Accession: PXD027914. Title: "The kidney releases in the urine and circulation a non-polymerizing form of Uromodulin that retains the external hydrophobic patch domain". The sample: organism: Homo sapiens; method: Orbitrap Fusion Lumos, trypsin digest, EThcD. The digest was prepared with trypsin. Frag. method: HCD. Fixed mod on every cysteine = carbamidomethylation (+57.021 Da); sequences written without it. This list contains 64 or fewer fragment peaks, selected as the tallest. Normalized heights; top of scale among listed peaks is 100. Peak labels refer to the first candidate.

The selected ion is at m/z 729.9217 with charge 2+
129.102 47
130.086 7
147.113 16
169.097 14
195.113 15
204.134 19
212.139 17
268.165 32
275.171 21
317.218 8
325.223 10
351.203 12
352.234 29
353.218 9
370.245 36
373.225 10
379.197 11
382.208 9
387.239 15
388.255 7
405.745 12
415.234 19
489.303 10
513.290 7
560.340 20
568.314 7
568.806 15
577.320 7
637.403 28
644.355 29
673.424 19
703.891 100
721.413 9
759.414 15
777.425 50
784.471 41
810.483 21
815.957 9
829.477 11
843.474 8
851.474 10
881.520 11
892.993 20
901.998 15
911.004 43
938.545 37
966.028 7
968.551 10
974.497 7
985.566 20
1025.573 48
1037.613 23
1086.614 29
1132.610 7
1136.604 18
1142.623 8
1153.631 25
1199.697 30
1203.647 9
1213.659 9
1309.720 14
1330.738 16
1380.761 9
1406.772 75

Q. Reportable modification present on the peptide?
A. No, none.

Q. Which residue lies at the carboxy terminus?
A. It is lysine (K).

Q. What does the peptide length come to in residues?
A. Residues: 14.

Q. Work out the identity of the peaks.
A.
147.11  y_1 +K
317.22  y_3 +AV
829.48  y_8
985.57  y_10 +GV
1086.61  y_11 +T
1199.70  y_12 +L
1330.74  y_13 +M
373.23  b_3 +KML
843.47  b_8
1142.62  b_11 +LAD
1213.66  b_12 +A
129.10  y_1-H2O
130.09  y_1-NH3
513.29  b_5-H2O
938.55  b_9-H2O
721.41  p-NH3++

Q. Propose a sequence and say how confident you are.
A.
  KMLTGVNVLADAVK: almost certain

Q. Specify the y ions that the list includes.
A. y1, y3, y8, y10, y11, y12 and y13.

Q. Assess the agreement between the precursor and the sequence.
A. By calculation the m/z is 729.9211, which means an error of +0.9 ppm.

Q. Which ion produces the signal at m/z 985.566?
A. The peak at m/z 985.566 belongs to y_10, i.e. the last 10 residues (GVNVLADAVK), charge 1+.